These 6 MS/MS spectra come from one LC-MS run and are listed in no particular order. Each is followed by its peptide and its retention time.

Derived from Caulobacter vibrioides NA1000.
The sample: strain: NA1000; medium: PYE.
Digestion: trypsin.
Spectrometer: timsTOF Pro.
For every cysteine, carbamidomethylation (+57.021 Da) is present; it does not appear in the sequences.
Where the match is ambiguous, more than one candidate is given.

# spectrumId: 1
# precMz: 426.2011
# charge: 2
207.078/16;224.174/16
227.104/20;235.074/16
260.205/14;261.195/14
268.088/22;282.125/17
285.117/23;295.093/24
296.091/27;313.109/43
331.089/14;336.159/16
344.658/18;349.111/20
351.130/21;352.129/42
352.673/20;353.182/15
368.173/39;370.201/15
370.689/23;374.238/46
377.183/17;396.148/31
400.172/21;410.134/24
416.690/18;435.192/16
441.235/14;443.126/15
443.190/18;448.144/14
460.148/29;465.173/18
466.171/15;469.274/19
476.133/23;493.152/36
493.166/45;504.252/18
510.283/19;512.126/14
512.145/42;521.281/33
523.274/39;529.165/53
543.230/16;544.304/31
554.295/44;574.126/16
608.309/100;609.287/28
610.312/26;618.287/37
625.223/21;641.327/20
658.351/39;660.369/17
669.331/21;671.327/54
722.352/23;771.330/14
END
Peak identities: 374.24 y3, 521.28 y4, 608.31 y5, 722.35 y6, 504.25 y4-NH3, 658.35 y6-CH4SO, 352.67 y6-H2O²⁺, 313.11 b3-H2O, 460.15 b4-H2O
Suggested sequence: ENSM(ox)NIK, probability 95%
RT: 1.9 min

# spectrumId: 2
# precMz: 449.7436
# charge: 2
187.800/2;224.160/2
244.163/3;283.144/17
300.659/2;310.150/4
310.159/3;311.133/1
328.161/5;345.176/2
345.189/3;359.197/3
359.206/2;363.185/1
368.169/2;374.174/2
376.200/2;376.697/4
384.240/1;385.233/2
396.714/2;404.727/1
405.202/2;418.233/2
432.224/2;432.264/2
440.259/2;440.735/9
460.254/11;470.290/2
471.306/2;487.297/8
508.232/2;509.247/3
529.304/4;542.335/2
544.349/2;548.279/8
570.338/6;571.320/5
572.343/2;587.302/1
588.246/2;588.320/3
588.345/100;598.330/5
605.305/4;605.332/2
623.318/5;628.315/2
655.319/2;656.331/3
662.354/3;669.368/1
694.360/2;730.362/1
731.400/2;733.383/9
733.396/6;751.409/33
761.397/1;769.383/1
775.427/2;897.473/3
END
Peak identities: 244.16 y2, 487.30 y4, 588.35 y5, 751.41 y6, 655.32 b5, 328.16 b5²⁺, 570.34 y5-H2O, 571.32 y5-NH3, 733.40 y6-H2O, 283.14 a2, 440.74 p-H2O²⁺, 345.19 internal TSR
Suggested sequence: FYTSRPK, probability 99%
RT: 10.9 min

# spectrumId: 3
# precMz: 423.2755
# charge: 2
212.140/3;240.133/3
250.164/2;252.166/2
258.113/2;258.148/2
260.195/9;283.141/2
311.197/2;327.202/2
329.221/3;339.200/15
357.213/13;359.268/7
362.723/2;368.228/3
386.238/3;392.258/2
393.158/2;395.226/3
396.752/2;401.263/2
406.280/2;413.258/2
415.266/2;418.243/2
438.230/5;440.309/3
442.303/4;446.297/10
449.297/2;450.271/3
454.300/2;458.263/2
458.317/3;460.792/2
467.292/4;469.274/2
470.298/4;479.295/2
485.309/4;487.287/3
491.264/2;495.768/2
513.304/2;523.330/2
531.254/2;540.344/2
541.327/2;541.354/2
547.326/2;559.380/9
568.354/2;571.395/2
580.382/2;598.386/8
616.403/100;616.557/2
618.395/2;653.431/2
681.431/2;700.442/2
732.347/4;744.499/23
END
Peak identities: 260.20 y2, 359.27 y3, 446.30 y4, 559.38 y5, 616.40 y6, 744.50 y7, 487.29 b5, 598.39 y6-H2O, 212.14 b2-H2O, 469.27 b5-H2O, 681.43 b7-H2O, 357.21 internal GLSV, 386.24 internal KGLS
Suggested sequence: TKGLSVLK, probability 99%
RT: 18.5 min

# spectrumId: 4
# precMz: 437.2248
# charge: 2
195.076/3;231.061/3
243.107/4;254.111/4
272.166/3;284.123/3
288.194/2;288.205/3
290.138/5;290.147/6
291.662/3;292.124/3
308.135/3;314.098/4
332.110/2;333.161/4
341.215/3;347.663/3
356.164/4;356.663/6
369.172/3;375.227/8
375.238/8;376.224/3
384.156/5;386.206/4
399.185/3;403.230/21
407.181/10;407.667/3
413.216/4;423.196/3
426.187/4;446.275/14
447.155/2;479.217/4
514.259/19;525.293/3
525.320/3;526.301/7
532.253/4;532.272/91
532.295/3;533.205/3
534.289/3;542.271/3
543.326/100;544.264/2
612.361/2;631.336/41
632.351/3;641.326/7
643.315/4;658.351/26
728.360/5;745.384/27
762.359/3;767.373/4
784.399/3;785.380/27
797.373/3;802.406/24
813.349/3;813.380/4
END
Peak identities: 290.15 y2, 403.23 y3, 532.27 y4, 631.34 y5, 745.38 y6, 802.41 y7, 243.11 b3, 386.21 y3-NH3, 514.26 y4-H2O, 728.36 y6-NH3, 784.40 y7-H2O, 785.38 y7-NH3
Suggested sequence: AGNVELDR, probability 99%
Probably mixed in: SEDPASIR (2+), giving 288.21 y2, 332.11 b3, 375.24 y3, 446.28 y4, 543.33 y5, 658.35 y6
RT: 14.0 min

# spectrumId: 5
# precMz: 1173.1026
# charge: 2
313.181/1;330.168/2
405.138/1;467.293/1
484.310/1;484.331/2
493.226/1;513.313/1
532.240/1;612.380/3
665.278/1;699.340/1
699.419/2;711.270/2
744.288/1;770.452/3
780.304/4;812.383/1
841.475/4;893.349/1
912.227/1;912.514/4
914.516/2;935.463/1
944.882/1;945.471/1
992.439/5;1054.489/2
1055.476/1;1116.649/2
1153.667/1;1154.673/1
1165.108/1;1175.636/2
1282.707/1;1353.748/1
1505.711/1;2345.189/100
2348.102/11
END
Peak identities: 484.33 y4, 612.38 y6, 699.42 y7, 770.45 y8, 841.48 y9, 912.51 y10, 513.31 y11²⁺, 1153.67 y12, 1282.71 y13, 1353.75 y14, 493.23 b4, 665.28 b6, 780.30 b7, 992.44 b9, 467.29 y4-NH3, 532.24 b5-H2O, 2345.19 p, 330.17 internal SLE, 1154.67 y12+i
Suggested sequence: YSLEGDDIVAEQIAAASGAPLVR, probability 99%
RT: 51.2 min

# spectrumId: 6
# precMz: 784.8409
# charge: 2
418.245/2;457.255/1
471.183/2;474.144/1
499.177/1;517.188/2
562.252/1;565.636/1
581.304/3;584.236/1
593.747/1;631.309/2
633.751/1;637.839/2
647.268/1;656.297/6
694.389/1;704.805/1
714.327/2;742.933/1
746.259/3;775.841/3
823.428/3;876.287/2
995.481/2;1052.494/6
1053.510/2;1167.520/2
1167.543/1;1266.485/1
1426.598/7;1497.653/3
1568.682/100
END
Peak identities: 418.25 y3, 581.30 y4, 694.39 y5, 823.43 y6, 995.48 y8, 1052.49 y9, 1167.52 y10, 656.30 y12²⁺, 1426.60 y13, 1497.65 y14, 517.19 b6, 746.26 b9, 1266.49 b13, 704.81 y13-H2O²⁺, 499.18 b6-H2O, 775.84 p-H2O²⁺, 1568.68 p
Suggested sequence: AADGSDGGDEIYDRK, probability 99%
RT: 14.1 min